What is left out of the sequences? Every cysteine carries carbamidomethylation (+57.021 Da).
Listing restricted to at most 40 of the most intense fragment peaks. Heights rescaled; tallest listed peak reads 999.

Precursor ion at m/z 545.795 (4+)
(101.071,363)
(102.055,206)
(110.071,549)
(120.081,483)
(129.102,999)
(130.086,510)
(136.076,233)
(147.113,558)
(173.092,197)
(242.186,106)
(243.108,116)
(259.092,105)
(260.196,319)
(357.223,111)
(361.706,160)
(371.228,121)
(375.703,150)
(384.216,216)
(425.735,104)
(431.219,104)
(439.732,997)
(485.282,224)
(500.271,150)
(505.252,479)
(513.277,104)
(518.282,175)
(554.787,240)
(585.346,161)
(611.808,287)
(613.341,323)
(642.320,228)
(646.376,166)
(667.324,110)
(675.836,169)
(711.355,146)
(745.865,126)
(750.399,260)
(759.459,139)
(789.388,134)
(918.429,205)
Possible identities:
1. RTVQQHQMVNQALKEEIK, 99%
PTMs: none | Chemical formula: C92H158N30O29S | Theoretical neutral mass: 2179.1532 Da | Explained intensity: 79% | Source protein: BolA-like protein 3 (Bola3, Q8CEI1) | Protein positions: 79-96 | Protein's organism: Mus musculus | Measured neutral mass: 2179.151 Da | Stretches of unproven order: R1-V3
What each peak is: y_1 (147.113); y_2 (260.196); y_4 (518.282); y_5 (646.376); y_6 (759.459); b_3 (357.223); b_4 (485.282); b_5 (613.341); b_6 (750.399); b_6^2 (375.703); b_7^2 (439.732); b_8^2 (505.252); b_9^2 (554.787); b_10^2 (611.808); b_11^2 (675.836); b_12^2 (711.355); y_1-H2O (129.102); y_1-NH3 (130.086); y_2-H2O (242.186); y_3-H2O (371.228); y_4-H2O (500.271); b_7-NH3^2 (431.219); b_11-NH3^2 (667.324); a_5 (585.346); internal-NQ (243.108); internal-EE (259.092); Q immonium (101.071); E immonium (102.055); H immonium (110.071)

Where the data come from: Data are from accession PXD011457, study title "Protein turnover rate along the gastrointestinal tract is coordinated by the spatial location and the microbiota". The sample is from Mus musculus. Sample conditions: fraction: SAX fraction pH 11. enzyme=trypsin. The method of fragmentation was HCD.